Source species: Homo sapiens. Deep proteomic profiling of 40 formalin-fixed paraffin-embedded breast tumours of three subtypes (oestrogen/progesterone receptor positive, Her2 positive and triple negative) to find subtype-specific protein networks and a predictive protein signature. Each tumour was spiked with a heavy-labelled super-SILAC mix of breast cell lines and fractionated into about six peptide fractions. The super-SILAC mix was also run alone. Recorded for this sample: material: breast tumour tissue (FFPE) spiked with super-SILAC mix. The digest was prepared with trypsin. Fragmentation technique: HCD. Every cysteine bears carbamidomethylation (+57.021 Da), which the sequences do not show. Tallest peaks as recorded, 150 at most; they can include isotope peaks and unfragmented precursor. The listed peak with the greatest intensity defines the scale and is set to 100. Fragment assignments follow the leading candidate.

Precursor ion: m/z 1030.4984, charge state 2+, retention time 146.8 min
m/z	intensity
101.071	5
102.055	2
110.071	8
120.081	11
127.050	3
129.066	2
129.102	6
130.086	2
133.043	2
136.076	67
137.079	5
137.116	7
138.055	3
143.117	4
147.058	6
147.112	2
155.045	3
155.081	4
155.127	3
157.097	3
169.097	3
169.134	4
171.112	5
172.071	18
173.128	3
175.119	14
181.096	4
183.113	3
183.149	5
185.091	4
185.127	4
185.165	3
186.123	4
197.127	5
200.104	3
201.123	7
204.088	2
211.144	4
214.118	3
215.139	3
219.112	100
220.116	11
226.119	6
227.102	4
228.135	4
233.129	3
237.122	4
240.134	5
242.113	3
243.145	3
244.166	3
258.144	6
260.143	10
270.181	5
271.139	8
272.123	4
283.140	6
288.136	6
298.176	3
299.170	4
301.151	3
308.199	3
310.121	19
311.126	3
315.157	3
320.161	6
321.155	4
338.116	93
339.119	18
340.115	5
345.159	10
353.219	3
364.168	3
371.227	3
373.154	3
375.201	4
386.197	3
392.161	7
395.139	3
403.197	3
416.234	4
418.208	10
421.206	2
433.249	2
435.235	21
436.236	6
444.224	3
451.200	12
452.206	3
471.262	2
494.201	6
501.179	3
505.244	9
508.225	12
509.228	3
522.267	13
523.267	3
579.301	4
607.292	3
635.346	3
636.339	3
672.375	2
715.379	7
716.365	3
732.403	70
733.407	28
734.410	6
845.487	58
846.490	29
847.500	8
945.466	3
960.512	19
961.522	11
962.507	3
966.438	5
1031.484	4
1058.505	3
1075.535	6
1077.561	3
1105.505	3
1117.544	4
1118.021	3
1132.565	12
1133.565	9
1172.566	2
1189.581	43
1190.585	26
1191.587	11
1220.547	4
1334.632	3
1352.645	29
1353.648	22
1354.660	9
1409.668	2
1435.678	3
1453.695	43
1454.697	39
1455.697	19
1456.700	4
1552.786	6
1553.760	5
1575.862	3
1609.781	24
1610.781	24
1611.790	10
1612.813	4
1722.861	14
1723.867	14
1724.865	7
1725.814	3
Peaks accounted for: 175.119: y1 +R, 435.235: y3 +PY, 522.267: y4 +S, 635.346: y5 +L, 732.403: y6 +P, 845.487: y7 +I, 960.512: y8 +D, 1075.535: y9 +D, 1132.565: y10 +G, 1189.581: y11 +G, 1352.645: y12 +Y, 1453.695: y13 +T, 1609.781: y15 +GV, 1722.861: y16 +I, 338.116: b2 +[Carbamyl]-YM, 451.200: b3 +I, 508.225: b4 +G, 607.292: b5 +V, 321.155: y2-NH3, 418.208: y3-NH3, 505.244: y4-NH3, 715.379: y6-NH3, 1058.505: y9-NH3, 1172.566: y11-NH3, 1334.632: y12-H2O, 1435.678: y13-H2O, 310.121: a2, 129.102: int GV-CO, 143.117: int IG-CO, 157.097: int GV, 171.112: int IG, 173.128: int VT-CO, 183.113: int VT-H2O, 183.149: int IP-CO, 185.091: int SP, 201.123: int VT, 211.144: int IP, 240.134: int GVT-H2O, 258.144: int GVT, 270.181: int IGV, 298.176: int PLS, 371.227: int IGVT, 421.206: int GVTY, 136.076: immonium Y, 137.079: immonium Y isotope, 311.126: a2 isotope, 339.119: b2 isotope, 436.236: y3 isotope, 452.206: b3 isotope, 509.228: b4 isotope, 523.267: y4 isotope, 733.407: y6 isotope, 734.410: y6 2nd isotope, 846.490: y7 isotope, 847.500: y7 2nd isotope, 961.522: y8 isotope, 1133.565: y10 isotope, 1190.585: y11 isotope, 1191.587: y11 2nd isotope, 1353.648: y12 isotope, 1354.660: y12 2nd isotope, 1454.697: y13 isotope, 1455.697: y13 2nd isotope, 1456.700: y13 3rd isotope, 1610.781: y15 isotope, 1611.790: y15 2nd isotope, 1723.867: y16 isotope, 1724.865: y16 2nd isotope
Best match: [Carbamyl]-YMIGVTYGGDDIPLSPYR (prob. 99%)
Mods: carbamylation on the N-terminus | Chemical formula: C93H138N22O29S | Precursor mass error: +4.9 ppm | Bond coverage: 15 of 17 | Source protein: Filamin-B (FLNB, O75369) | Position in protein: 1588-1605 | Organism: Homo sapiens | Measured neutral mass: 2058.982 Da